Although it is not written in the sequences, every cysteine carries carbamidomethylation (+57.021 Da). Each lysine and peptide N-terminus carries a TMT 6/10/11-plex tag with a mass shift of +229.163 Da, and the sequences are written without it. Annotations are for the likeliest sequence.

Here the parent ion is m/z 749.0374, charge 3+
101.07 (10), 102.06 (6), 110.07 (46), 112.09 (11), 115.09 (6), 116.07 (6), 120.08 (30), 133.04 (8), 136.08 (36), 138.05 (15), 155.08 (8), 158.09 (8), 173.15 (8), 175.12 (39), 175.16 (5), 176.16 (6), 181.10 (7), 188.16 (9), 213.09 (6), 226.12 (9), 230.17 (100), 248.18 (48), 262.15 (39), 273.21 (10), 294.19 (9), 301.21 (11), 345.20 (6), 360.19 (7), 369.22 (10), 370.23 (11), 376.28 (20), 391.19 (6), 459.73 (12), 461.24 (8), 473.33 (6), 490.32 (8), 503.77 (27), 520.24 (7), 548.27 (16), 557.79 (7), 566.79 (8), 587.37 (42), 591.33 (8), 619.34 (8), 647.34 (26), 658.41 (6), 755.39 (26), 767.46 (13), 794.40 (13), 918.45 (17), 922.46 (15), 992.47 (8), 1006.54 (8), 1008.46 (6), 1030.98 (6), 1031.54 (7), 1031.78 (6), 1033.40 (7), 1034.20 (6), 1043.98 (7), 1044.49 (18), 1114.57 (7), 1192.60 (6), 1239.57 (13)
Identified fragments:
175.12 → y1 +R
262.15 → y2 +S
391.19 → y3 +E
520.24 → y4 +E
1006.54 → y6 +KE
503.77 → y6^2
1192.60 → y8 +AD
301.21 → b1 +A
461.24 → b2 +C
548.27 → b3 +S
647.34 → b4 +V
794.40 → b5 +F
922.46 → b6 +Q
1239.57 → b9 +MAD
992.47 → b13^2
158.09 → y1-17
273.21 → a1
619.34 → a4
101.07 → immonium Q
102.06 → immonium E
112.09 → immonium R-17
120.08 → immonium F
133.04 → immonium C(cam)
230.17 → whole tag
Candidates: {"ACSVFQMADKEEESR": "99%"}
Precursor error: -0.7 ppm | Protein match: Antiviral innate immune response receptor RIG-I (Rigi, Q6Q899) | Taxon: Mus musculus | Stretches of unproven order: A8-D9, K10-E11

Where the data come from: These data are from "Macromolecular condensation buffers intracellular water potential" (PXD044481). The sample was taken from Mus musculus. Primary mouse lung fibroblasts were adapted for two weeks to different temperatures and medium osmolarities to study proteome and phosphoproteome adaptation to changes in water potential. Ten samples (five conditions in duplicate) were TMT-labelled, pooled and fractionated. Enzymatic digestion was performed using trypsin. Mass spectrometer Q Exactive, fragmentation HCD.